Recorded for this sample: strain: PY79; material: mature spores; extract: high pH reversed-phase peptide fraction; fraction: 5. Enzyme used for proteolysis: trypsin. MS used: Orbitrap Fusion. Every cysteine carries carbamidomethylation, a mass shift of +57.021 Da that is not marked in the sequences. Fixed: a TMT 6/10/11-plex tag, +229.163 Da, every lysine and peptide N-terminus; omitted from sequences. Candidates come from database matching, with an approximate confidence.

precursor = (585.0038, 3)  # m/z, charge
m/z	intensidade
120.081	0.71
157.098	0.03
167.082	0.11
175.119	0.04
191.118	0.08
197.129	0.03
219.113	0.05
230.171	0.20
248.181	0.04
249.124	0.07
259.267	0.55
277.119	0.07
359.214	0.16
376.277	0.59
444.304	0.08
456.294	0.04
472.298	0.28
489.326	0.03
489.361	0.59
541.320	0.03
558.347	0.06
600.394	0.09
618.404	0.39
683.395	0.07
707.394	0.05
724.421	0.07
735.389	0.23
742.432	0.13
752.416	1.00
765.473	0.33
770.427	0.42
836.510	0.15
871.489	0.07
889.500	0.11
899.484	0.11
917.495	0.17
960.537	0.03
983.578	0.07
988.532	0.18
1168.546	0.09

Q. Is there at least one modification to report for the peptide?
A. No reportable modification.

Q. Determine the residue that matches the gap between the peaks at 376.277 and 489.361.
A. It works out to 113.084, which fits leucine or isoleucine (L/I) (residue mass 113.084).

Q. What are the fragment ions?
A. 376.28: y1+ +K, 489.36: y2+ +I, 618.40: y3+ +E, 765.47: y4+ +F, 836.51: y5+ +A, 983.58: y6+ +F, 359.21: b1+ +E, 472.30: b2+ +I, 683.40: b4+ +NP, 770.43: b5+ +S, 917.50: b6+ +F, 988.53: b7+ +A, 600.39: y3-H2O+, 752.42: b5-H2O+, 899.48: b6-H2O+, 444.30: a2+, 558.35: a3+, 742.43: a5+, 889.50: a6+, 960.54: a7+, 191.12: int. FA-CO, 219.11: int. FA, 249.12: int. FE-CO, 277.12: int. FE, 120.08: imm F, 230.17: tag ion

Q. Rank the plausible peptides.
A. EINPSFAFEIK
Match probability: 99%